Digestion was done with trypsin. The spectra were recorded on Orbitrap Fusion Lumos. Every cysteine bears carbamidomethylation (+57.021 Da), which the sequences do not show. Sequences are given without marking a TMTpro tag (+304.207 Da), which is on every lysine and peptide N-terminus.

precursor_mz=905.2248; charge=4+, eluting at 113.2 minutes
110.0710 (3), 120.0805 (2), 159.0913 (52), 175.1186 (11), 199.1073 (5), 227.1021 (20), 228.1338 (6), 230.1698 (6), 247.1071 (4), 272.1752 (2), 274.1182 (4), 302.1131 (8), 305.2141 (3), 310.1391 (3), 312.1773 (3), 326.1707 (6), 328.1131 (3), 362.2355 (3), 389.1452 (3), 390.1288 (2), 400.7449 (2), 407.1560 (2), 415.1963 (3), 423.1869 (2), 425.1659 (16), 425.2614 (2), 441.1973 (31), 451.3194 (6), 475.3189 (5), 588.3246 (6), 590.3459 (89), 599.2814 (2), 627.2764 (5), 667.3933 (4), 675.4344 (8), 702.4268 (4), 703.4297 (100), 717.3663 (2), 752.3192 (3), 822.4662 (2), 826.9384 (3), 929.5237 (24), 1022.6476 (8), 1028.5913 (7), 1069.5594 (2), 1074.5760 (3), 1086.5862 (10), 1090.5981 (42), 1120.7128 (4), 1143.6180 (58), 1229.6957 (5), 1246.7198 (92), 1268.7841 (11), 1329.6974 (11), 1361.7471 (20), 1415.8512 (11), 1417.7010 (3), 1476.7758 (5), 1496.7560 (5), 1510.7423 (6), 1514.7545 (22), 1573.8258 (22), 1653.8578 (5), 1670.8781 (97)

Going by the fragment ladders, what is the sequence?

Precursor (4+) at m/z 905.2248: neutral mass 3616.870 Da.

y ladder from the C-terminus, baseline water + proton = 19.018:
y1 175.1186: +156.1008 = R
y2 312.1773: +137.0587 = H
y3 425.2614: +113.0841 = L/I
y4 588.3246: +163.0632 = Y
y5 717.3663: +129.0417 = E
y7 1246.7198: +529.3535 = possibly K(+304.21) + P
y8 1361.7471: +115.0273 = D
y9 1476.7758: +115.0287 = D
y10 1573.8258: +97.0500 = P
y11 1670.8781: +97.0523 = P
Last y ion to whole peptide (MH+): 1947.00 = an unread stretch

Start at 1.007 (a proton) and follow the b series from the N-terminus:
b1 362.2355: +361.2282 = G with the terminal +304.21
b2 475.3189: +113.0834 = L/I
b3 590.3459: +115.0270 = D
b4 703.4297: +113.0838 = L/I
b6 929.5237: +226.0940 = possibly E + P
b7 1028.5913: +99.0676 = V
b8 1143.6180: +115.0267 = D
b9 1329.6974: +186.0794 = W

Across the two ladders, b 1329.6974 to the complement of y 1670.8781: 618.31 = an unread stretch

That gives GLDL[gap 226.0940]VDW[gap 618.31]PPDD[gap 529.3535]EYLHR; these steps do not settle the rest. Mass does not tell L from I, so L stands for either.

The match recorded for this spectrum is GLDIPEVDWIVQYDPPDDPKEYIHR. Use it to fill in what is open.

PE accounts for the 226.0940 gap (calc. 226.095).
IVQYD accounts for the 618.31 gap (calc. 618.301).
PK(+304.21) accounts for the 529.3535 gap (calc. 529.355).
Whole peptide: calculated 3616.870 Da, measured 3616.870.

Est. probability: 0.99
Fragment matches:
110.0710  imm H
159.0913  imm W
175.1186  y1
199.1073  internal-PE-CO
227.1021  internal-PE
228.1338  internal-VQ
274.1182  internal-DW-CO
302.1131  internal-DW
305.2141  intact tag
310.1391  internal-DPP
312.1773  y2
326.1707  internal-DIP
328.1131  internal-PDD
362.2355  b1
407.1560  internal-QYD
415.1963  internal-DWI
425.1659  internal-DPPD
425.2614  y3
441.1973  internal-PEVD
475.3189  b2
588.3246  y4
590.3459  b3
627.2764  internal-PEVDW
675.4344  a4
703.4297  b4
717.3663  y5
822.4662  internal-PKEY
826.9384  y11-H2O²⁺
929.5237  b6
1028.5913  b7
1143.6180  b8
1229.6957  y7-NH3
1246.7198  y7
1329.6974  b9
1361.7471  y8
1476.7758  y9
1573.8258  y10
1653.8578  b23²⁺
1670.8781  y11